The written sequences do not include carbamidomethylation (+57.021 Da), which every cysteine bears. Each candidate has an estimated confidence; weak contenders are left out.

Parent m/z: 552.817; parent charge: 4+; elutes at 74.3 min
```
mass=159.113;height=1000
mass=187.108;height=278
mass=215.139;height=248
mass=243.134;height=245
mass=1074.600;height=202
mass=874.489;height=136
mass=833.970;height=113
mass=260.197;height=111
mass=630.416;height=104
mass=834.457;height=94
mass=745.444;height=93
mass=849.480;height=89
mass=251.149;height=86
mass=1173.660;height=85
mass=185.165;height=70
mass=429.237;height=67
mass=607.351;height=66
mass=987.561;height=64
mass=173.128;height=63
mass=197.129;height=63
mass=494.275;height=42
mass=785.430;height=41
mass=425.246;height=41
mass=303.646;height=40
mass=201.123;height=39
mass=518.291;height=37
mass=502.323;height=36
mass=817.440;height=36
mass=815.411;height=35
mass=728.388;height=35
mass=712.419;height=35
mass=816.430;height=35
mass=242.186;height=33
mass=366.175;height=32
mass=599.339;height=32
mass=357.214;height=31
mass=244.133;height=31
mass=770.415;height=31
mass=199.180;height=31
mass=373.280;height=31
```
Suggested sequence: SVLEIKDLHVSIEDKEILK
Posterior probability: 99%
Modified residues: none
Monoisotopic mass: 2207.2413 Da
Intensity explained: 82%
Bonds covered: 13 of 18
Protein match: Fe-S cluster assembly ATPase SufC (sufC, A0AAX1K0V3)
Organism: Streptococcus mutans
Precursor neutral mass: 2207.239 Da
Stretches of unproven order: S1-V2, L3-E4, K6-D7, L8-H9, L18-K19
Matched peaks: 159.11: a2; 173.13: int SI-CO; 187.11: b2; 201.12: int SI; 215.14: int LE-CO; 242.19: y2-H2O; 243.13: int LE; 251.15: int LH; 260.20: y2; 357.21: int IKD; 366.18: int DLH; 373.28: y3; 429.24: b4; 494.28: int KDLH; 502.32: y4; 518.29: b9++; 630.42: y5; 712.42: y12++; 745.44: y6; 785.43: b7; 833.97: y14++; 874.49: y7; 987.56: y8; 1074.60: y9; 1173.66: y10

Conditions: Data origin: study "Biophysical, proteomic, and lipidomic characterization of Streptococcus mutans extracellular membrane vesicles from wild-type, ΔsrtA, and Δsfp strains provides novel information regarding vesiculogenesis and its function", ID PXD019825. The sample originates from Streptococcus mutans serotype C. Sample details: material: cytoplasmic membrane; medium: Terleckyj defined medium; genotype: srtA deletion. Proteins were proteolysed with trypsin. For these measurements the instrument was Q Exactive HF.